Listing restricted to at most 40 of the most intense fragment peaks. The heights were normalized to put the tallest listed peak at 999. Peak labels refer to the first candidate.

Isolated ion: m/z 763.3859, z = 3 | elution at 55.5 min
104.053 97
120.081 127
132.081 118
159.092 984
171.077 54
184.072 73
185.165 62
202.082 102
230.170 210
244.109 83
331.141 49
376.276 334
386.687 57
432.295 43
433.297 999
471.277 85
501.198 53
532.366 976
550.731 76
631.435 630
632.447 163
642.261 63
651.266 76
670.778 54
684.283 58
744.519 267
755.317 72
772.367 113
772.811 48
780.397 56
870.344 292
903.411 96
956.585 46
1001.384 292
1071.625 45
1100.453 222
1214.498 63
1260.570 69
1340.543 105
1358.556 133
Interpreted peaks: 376.276 y1; 433.297 y2; 532.366 y3; 631.435 y4; 744.519 y5; 684.283 b4; 755.317 b5; 870.344 b6; 1001.384 b7; 1100.453 b8; 1214.498 b9; 1358.556 b11; 471.277 b3-H3PO4; 772.367 b6-H3PO4; 903.411 b7-H3PO4; 1260.570 b11-H3PO4; 1340.543 b11-H2O; 184.072 internal NS-H2O; 202.082 internal NS; 244.109 internal GW; 331.141 internal SGW; 104.053 immonium M; 159.092 immonium W; 230.170 whole tag
Possible peptides: {"(+229.16)-S(+79.97)ATDADMVNSGWLVVGK(+229.16)": "more likely than not", "(+229.16)-SAT(+79.97)DADMVNSGWLVVGK(+229.16)": "less likely"}
The fragments leave the site open.
Organism: Mus musculus

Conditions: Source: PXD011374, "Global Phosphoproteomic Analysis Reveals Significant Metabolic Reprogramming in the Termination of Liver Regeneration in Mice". The sample originates from Mus musculus. Liver lysed in 8 M urea, reduced, alkylated and trypsin-digested. Peptides TMT-labelled and pooled, fractionated by high-pH reverse-phase HPLC into 12 fractions, IMAC phosphopeptide enrichment, then LC-MS/MS on a Q Exactive Plus. Experimental condition: material: liver; extract: phosphopeptides (IMAC enrichment). Digestion: trypsin. MS/MS on Q Exactive Plus, fragmentation by HCD.